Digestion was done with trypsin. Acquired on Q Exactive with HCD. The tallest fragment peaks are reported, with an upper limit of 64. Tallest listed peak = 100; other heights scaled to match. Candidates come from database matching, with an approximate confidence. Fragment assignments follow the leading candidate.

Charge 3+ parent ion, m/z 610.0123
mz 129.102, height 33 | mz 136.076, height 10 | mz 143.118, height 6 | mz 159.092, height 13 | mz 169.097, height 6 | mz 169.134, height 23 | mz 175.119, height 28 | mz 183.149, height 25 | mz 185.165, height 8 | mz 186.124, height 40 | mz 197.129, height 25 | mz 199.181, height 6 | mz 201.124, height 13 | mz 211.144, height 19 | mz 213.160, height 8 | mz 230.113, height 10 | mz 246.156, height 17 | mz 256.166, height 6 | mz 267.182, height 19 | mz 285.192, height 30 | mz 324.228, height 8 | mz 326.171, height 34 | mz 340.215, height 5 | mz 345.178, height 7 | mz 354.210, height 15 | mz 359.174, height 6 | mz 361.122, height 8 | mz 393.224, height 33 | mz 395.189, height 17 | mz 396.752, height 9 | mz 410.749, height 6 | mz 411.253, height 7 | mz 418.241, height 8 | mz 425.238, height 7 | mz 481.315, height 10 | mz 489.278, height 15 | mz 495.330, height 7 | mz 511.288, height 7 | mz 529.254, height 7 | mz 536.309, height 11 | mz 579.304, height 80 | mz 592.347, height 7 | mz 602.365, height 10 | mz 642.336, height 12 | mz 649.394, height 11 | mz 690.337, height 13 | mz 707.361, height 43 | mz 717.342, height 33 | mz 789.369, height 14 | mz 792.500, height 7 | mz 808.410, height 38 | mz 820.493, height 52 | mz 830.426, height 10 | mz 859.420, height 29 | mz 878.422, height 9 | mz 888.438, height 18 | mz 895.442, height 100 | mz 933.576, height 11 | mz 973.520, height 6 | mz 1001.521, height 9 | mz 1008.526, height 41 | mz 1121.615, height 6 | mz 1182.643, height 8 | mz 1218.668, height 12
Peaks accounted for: y1 (175.119) | y2 (246.156) | y3 (393.224) | y4 (579.304) | y5 (707.361) | y6 (808.410) | y7 (895.442) | y8 (1008.526) | y9 (1121.615) | y10 (1218.668) | b2 (186.124) | b3 (285.192) | b5 (481.315) | b7++ (354.210) | b8 (820.493) | b8++ (410.749) | b9 (933.576) | y5-NH3 (690.337) | y7-NH3 (878.422) | b2-NH3 (169.097) | b3-H2O (267.182) | b6-H2O (592.347) | a8 (792.500) | int VP-CO (169.134) | int PL-CO (183.149) | int VP (197.129) | int LS (201.124) | int PL (211.144) | int TQ (230.113) | int PLL (324.228) | int PVE (326.171) | int VPVE (425.238) | int PVEPL (536.309) | int PVEPLL (649.394) | immonium W (159.092)
Proposed sequence: GKVPVEPLLSTQWFAR
Confidence: confident
Monoisotopic mass: 1827.0043 Da | Precursor mass error: +5.9 ppm | Backbone bonds with an ion: 13 of 15 | Order not shown by the fragments: G1-K2, P4-V5